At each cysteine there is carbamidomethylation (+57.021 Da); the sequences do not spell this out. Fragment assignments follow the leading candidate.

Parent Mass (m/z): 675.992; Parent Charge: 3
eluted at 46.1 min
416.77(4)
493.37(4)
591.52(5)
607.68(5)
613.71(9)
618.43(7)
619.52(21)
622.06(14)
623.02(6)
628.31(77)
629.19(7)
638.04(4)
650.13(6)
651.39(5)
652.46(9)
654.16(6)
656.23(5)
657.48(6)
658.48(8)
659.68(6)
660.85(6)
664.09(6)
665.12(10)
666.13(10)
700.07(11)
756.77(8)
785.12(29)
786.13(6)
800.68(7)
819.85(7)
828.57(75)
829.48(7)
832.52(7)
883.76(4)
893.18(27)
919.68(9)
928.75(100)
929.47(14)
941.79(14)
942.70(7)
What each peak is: nothing assigned
Proposed peptide: none found

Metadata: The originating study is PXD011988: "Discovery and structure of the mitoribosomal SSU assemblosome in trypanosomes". Taxon: Trypanosoma brucei brucei TREU927. Sample details: strain: TREU927; material: affinity-purified mitoribosomal small subunit assembly intermediate. Digestion enzyme: trypsin. Source instrument: LTQ Orbitrap Elite. The fragment scans are low resolution (about ±0.5 m/z).